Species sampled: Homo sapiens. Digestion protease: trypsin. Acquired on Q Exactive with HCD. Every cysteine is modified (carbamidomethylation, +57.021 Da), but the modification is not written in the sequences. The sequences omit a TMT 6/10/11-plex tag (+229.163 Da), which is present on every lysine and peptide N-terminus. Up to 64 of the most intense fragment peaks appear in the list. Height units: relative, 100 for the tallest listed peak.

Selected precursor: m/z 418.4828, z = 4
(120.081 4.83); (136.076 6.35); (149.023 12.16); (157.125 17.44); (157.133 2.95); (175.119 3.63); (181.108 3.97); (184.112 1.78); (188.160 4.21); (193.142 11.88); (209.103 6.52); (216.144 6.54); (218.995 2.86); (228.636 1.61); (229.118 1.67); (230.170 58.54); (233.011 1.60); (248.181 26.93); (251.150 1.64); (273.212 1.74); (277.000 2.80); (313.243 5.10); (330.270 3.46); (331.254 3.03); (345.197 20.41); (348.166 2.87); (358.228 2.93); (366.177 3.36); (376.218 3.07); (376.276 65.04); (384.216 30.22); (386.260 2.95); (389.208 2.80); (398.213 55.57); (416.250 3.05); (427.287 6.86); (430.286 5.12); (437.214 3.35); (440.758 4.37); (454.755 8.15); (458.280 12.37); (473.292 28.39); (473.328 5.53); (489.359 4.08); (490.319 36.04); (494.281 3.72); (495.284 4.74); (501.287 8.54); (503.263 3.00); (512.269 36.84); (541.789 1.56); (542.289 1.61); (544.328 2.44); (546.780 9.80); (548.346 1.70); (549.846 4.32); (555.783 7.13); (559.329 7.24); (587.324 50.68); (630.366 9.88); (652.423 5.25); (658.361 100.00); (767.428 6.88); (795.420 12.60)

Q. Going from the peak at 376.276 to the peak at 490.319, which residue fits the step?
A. The separation is 114.043, consistent with asparagine (N) at residue mass 114.043.

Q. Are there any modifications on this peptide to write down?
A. None.

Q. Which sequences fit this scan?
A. DLEAHIDSANK - 0.99

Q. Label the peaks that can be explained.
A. y1 at 376.276; y2 at 490.319; b1 at 345.197; b2 at 458.280; b3 at 587.324; b4 at 658.361; b5 at 795.420; b5++ at 398.213; b6++ at 454.755; b7++ at 512.269; b8++ at 555.783; y2-NH3 at 473.292; y3-NH3 at 544.328; b5-H2O++ at 389.208; b7-H2O++ at 503.263; b8-H2O++ at 546.780; a2 at 430.286; a3 at 559.329; a4 at 630.366; a5 at 767.428; int AH-CO at 181.108; int AH at 209.103; int ID at 229.118; int HI at 251.150; int HID at 366.177; int AHID at 437.214; tag ion at 230.170

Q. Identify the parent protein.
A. Myosin-9 (MYH9, P35579), residues 1621 to 1631.